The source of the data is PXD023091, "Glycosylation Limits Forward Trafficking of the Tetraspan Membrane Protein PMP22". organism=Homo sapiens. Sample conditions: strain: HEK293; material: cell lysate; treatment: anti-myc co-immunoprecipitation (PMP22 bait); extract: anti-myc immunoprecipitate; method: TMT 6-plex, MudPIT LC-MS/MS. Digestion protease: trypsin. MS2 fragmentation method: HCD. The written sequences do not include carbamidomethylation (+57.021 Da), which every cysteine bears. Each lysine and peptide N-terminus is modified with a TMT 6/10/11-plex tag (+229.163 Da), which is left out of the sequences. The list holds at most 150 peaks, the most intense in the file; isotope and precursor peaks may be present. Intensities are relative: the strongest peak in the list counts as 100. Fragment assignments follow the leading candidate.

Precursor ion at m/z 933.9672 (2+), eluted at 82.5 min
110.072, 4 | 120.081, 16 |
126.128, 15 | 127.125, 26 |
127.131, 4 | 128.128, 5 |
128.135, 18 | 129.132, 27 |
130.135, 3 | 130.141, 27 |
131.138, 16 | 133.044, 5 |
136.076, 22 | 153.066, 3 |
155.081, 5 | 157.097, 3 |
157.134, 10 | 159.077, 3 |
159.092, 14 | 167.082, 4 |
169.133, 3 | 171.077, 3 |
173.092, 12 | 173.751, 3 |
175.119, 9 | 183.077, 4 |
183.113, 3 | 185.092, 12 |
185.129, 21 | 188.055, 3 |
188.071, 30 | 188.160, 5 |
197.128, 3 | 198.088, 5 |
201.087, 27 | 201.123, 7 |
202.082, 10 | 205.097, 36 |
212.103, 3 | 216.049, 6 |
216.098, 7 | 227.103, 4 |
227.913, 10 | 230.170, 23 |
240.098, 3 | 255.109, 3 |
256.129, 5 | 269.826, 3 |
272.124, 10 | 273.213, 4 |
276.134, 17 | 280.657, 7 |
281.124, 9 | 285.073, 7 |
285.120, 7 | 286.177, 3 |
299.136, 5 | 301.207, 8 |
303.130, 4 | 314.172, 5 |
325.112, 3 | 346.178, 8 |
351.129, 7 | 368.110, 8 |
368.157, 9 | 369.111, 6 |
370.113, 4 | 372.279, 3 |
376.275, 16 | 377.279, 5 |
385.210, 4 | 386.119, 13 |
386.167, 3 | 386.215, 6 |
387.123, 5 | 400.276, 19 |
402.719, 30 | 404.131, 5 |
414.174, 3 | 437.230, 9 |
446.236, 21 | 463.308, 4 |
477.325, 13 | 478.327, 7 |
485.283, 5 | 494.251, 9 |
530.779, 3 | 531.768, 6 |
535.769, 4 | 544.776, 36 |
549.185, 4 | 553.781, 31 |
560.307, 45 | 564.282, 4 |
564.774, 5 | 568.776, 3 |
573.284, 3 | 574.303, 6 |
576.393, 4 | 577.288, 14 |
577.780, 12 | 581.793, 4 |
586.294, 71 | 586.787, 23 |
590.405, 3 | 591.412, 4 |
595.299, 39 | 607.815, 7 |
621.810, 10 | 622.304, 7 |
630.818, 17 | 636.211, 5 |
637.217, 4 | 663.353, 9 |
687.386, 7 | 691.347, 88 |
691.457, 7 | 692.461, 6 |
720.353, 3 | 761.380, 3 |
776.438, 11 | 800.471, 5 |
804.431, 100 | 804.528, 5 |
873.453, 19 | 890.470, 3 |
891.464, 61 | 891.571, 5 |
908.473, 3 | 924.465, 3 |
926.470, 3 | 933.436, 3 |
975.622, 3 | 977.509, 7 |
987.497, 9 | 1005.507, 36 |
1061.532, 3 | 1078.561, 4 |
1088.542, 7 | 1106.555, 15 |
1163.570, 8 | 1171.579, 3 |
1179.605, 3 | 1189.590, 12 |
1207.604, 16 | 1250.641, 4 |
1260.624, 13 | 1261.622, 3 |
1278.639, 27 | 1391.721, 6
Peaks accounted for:
205.097,y1 +W
276.134,y2 +A
761.380,y7
301.207,b1 +A
400.276,b2 +V
560.307,b3 +C
691.347,b4 +M
804.431,b5 +L
891.464,b6 +S
1005.507,b7 +N
1106.555,b8 +T
1207.604,b9 +T
1278.639,b10 +A
1391.721,b11 +I
873.453,b6-H2O
987.497,b7-H2O
1088.542,b8-H2O
1189.590,b9-H2O
1260.624,b10-H2O
273.213,a1
372.279,a2
663.353,a4
776.438,a5
977.509,a7
1078.561,a8
1179.605,a9
1250.641,a10
272.124,int. AEA
285.120,int. SNT-H2O
286.177,int. TAI
303.130,int. SNT
314.172,int. IAE
385.210,int. AIAE
133.044,imm. C(cam)
159.092,imm. W
230.170,intact tag
126.128,tag reporter
127.125,tag reporter
127.131,tag reporter
128.128,tag reporter
128.135,tag reporter
129.132,tag reporter
130.135,tag reporter
130.141,tag reporter
131.138,tag reporter
1261.622,b10-H2O+i
Likeliest peptide: AVCMLSNTTAIAEAW
Estimated probability: 0.99
Modified residues: only the fixed ones; Chemical formula: C78[13C]4H132N19[15N]O25S2; Calculated monoisotopic mass: 1865.9218 Da; Matched intensity: 47%; Bonds covered: 13 of 14; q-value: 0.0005; Residues the ladder does not order: A12-E13